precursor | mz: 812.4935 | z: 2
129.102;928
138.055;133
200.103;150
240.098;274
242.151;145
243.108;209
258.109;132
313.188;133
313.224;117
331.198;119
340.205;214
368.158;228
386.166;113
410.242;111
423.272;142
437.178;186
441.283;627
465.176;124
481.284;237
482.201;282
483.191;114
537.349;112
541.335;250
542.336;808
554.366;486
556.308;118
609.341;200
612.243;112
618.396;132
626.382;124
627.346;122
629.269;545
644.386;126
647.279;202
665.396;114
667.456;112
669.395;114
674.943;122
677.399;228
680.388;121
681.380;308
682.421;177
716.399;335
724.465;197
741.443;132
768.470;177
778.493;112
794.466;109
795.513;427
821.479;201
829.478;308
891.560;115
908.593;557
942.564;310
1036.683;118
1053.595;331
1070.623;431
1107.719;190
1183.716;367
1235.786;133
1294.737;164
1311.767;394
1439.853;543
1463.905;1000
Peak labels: y7 716.40, y8 +L 829.48, y9 +L 942.56, y10 +Q 1070.62, y11 +L 1183.72, y12 +Q 1311.77, y13 +K 1439.85, b3 +ALK 313.22, b4 +Q 441.28, b5 +L 554.37, b6 +Q 682.42, b7 +L 795.51, b8 +L 908.59, b9 +K 1036.68, b10 +A 1107.72, b11 +Q 1235.79, b11²⁺ 618.40, b12²⁺ +L 674.94, b13 +D 1463.91, y3-H2O 258.11, y10-NH3 1053.60, y12-NH3 1294.74, y14-NH3²⁺ 768.47, b4-H2O 423.27, b5-NH3 537.35, b6-NH3 665.40, b7-NH3 778.49, b8-NH3 891.56, internal-AQ 200.10, internal-QL 242.15, internal-AQL 313.19
Sequence: ALKQLQLLKAQLDAA [near certain, 99%]
Modifications: none | Formula: C73H130N20O21 | Calculated mass: 1622.9719 Da | Mass error: +0.3 ppm | Matched intensity: 54% | Bonds covered: 12 of 14 | Source protein: Arylsulfatase A (ARSA, P15289) | Taxon: Homo sapiens | Order not shown by the fragments: A1-L2

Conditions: This sample is of Homo sapiens origin. Recorded for this sample: strain: C1R.B*07:02; material: B-lymphoblastoid cells; genotype: transfected with HLA-B*07:02; treatment: uninfected; extract: HLA class I peptides immunopurified with W6/32 antibody; fraction: pool 7. No protease was added before measurement. The instrument in this experiment was Q Exactive.